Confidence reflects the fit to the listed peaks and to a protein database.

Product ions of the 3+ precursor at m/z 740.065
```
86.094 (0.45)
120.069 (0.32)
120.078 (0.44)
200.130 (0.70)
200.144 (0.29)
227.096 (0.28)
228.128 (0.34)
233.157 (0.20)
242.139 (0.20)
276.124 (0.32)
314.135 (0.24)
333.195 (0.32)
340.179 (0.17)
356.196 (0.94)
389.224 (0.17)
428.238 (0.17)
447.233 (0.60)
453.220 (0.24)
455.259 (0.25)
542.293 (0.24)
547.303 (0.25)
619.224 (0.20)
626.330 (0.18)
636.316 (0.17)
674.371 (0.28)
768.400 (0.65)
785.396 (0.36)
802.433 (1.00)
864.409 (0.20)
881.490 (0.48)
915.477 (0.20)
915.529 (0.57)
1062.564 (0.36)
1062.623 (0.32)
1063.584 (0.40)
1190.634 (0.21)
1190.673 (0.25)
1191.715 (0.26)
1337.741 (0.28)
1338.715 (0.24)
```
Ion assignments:
| m/z | ion |
|---|---|
| 333.20 | y2 +WK |
| 447.23 | y3 +N |
| 674.37 | y5 +QV |
| 802.43 | y6 +Q |
| 915.53 | y7 +L |
| 1062.56 | y8 +F |
| 1190.63 | y9 +Q |
| 356.20 | b3 +NIQ |
| 455.26 | b4 +V |
| 542.29 | b5 +S |
| 768.40 | b7 +PE |
| 881.49 | b8 +I |
| 785.40 | y6-NH3 |
| 200.14 | a2 |
| 314.14 | int(SPE) |
| 389.22 | int(IFQ) |
| 86.09 | imm. L/I |
| 120.08 | imm. F |
First choice: NIQVSPEIFQFLQQVNWK (confidence 0.99)
Mods: none; Monoisotopic mass: 2217.1582 Da; Share of listed intensity explained: 57%; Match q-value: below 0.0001; Organism: Homo sapiens; Precursor neutral mass: 2217.173 Da

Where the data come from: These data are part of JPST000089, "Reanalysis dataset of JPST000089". Sampled organism(s): Homo sapiens. Sample details: strain: TIG-120; material: dermal fibroblast cells. Digested with trypsin. Which instrument? TripleTOF 5600.